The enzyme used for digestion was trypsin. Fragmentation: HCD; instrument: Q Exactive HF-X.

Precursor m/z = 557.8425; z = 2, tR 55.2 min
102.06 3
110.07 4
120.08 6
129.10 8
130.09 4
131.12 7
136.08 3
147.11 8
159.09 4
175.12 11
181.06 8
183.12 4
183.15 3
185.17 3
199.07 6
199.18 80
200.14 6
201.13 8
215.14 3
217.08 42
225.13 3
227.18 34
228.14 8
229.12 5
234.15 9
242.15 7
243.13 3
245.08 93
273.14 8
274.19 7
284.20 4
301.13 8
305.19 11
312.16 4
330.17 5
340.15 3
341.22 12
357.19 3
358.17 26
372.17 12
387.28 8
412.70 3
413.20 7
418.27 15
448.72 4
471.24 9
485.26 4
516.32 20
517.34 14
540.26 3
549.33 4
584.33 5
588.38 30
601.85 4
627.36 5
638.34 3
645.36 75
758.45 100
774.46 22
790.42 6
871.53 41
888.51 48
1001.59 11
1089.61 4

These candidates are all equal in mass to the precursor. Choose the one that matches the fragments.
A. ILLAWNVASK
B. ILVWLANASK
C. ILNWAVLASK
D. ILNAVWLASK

C = ILNWAVLASK.

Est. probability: 0.99
Fragment annotation: y1 = 147.11 | y2 = 234.15 | y3 = 305.19 | y4 = 418.27 | y5 = 517.34 | y6 = 588.38 | y7 = 774.46 | y8 = 888.51 | y9 = 1001.59 | b2 = 227.18 | b3 = 341.22 | y1-H2O = 129.10 | y1-NH3 = 130.09 | a2 = 199.18 | parent-NH3²⁺ = 549.33 | int. AVL = 284.20 | int. NWA = 372.17 | int. NWAV = 471.24 | imm(W) = 159.09